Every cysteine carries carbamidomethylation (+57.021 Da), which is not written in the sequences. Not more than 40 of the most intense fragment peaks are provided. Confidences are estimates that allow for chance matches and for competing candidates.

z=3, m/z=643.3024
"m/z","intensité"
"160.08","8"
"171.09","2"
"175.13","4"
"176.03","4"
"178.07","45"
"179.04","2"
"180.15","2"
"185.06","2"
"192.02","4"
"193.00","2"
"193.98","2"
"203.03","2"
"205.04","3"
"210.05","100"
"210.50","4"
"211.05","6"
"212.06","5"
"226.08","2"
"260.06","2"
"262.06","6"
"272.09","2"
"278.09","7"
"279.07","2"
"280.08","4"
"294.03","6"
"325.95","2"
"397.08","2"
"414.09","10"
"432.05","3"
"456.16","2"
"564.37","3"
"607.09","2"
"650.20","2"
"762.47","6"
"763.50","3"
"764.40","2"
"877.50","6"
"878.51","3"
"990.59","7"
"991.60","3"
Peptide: DNKDDVNHLDLNVCTR [90%]
Bonds covered: 4 of 15
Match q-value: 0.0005
Measured neutral mass: 1926.885 Da
Order not fixed by the main ion series: D1-N7, L9-D10, L11-T15
Assignments: {"175.13": "y1", "456.16": "b4-NH3", "564.37": "y9++", "762.47": "y6", "763.50": "y6 isotope", "990.59": "y8", "991.60": "y8 isotope"}

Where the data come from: For digestion, trypsin was used. Fragmentation: HCD. The fragment scans are low resolution (about ±0.5 m/z).